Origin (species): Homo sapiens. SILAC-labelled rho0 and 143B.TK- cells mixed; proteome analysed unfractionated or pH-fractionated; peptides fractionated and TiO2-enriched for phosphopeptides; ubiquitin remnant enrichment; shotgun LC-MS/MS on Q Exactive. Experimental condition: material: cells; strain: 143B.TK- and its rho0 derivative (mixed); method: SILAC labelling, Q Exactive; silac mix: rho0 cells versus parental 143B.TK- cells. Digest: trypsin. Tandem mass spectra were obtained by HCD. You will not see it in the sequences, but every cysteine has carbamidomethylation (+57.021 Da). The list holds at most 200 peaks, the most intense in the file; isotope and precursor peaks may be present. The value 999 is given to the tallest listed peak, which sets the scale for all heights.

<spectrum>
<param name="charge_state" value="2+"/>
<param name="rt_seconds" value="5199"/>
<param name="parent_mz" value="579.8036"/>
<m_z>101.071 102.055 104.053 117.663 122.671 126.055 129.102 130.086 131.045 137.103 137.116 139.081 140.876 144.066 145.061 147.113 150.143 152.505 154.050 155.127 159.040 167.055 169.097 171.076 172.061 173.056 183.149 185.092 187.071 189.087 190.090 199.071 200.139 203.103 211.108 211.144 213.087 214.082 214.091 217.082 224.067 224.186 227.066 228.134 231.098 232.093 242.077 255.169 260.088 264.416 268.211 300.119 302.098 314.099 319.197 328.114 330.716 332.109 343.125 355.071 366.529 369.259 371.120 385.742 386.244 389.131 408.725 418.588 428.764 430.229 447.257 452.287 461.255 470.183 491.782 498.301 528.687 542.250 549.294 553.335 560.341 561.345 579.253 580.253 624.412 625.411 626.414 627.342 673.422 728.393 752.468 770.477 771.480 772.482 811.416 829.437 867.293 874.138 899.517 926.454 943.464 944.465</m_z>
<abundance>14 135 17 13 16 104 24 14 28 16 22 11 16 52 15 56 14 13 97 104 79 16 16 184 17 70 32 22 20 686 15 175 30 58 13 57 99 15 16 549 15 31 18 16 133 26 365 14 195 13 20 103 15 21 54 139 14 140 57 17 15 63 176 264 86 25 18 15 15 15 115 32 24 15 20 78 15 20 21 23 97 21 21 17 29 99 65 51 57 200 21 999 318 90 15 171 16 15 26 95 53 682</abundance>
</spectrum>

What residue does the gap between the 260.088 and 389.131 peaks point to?
It works out to 129.043, which fits glutamate (E) (residue mass 129.043).

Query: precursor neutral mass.
That works out to 1157.593 Da: (m/z − 1.00728) × 2.

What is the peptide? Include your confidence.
{"(carb)-DTEPLIQTAK": "confident"}

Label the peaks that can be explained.
101.071 imm(Q), 102.055 imm(E), 129.102 y1-H2O, 130.086 y1-NH3, 131.045 a1, 147.113 y1, 159.040 b1, 200.139 y2-H2O, 232.093 a2, 242.077 b2-H2O, 260.088 b2, 319.197 y3, 371.120 b3-H2O, 385.742 y7++, 386.244 y7++ isotope, 389.131 b3, 430.229 y4-NH3, 447.257 y4, 452.287 internal PLIQ, 491.782 y9-H2O++, 553.335 internal PLIQT, 560.341 y5, 561.345 y5 isotope, 673.422 y6, 752.468 y7-H2O, 770.477 y7, 771.480 y7 isotope, 772.482 y7 2nd isotope, 899.517 y8